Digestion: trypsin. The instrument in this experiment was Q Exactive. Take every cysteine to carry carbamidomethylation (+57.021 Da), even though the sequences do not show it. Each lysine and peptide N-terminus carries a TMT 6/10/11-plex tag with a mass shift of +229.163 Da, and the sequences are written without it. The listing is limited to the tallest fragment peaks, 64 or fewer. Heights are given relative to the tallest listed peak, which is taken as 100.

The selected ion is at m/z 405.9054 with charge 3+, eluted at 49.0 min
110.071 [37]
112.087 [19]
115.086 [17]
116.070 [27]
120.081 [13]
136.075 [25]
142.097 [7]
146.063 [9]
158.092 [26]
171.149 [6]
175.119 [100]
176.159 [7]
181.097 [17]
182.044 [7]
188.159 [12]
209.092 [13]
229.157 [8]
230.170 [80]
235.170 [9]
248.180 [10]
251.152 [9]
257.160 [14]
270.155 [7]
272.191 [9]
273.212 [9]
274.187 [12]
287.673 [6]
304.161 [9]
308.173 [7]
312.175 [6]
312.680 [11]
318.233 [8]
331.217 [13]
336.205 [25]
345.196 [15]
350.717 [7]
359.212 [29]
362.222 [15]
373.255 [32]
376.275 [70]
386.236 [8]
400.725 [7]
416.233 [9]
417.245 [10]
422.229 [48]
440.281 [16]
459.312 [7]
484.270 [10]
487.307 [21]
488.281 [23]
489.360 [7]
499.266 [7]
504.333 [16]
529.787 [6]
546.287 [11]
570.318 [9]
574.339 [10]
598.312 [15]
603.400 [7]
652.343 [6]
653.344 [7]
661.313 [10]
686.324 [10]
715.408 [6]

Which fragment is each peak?
175.119 → y_1 +R
274.187 → y_2 +V
373.255 → y_3 +V
488.281 → y_4 +D
715.408 → y_6 +NL
345.196 → b_1 +D
251.152 → b_2++ +R
308.173 → b_3++ +N
422.229 → b_5++ +LD
158.092 → y_1-NH3
257.160 → y_2-NH3
484.270 → b_2-NH3
598.312 → b_3-NH3
112.087 → imm. R-NH3
230.170 → intact tag

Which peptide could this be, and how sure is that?
* DRNLDVVR 99%